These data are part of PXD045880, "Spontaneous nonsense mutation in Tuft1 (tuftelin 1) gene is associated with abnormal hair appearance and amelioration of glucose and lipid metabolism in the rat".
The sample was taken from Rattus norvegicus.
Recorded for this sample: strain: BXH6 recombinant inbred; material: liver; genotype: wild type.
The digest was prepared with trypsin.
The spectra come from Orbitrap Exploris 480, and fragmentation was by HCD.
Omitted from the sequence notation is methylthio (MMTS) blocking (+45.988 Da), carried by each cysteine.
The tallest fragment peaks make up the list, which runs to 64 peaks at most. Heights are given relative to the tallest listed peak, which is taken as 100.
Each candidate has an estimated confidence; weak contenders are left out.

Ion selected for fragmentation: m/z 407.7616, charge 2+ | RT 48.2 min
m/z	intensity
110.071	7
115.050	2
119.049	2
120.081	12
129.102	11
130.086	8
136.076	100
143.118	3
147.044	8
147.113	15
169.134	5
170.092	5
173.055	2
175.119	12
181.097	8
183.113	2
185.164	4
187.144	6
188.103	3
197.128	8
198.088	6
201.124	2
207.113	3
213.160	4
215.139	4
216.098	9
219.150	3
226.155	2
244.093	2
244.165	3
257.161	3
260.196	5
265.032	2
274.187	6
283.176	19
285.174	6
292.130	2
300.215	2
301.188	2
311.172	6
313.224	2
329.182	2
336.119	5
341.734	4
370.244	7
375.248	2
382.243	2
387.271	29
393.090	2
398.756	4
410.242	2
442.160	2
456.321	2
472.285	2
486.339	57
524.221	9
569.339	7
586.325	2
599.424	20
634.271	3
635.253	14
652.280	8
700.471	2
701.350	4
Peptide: GGTLVLVR (0.99)
PTMs: none; Theoretical neutral mass: 813.5072 Da; Precursor error: +1.7 ppm; Matched intensity: 36%; Species: Rattus norvegicus
Marked peaks:
- b2, 115.05
- y1, 175.12
- a3, 188.10
- b3-H2O, 198.09
- b3, 216.10
- y2-NH3, 257.16
- y2, 274.19
- y5++, 300.22
- a4, 301.19
- b4-H2O, 311.17
- b4, 329.18
- y6-H2O++, 341.73
- y3-NH3, 370.24
- y3, 387.27
- precursor-H2O++, 398.76
- b5-H2O, 410.24
- y4, 486.34
- y5, 599.42
- y6, 700.47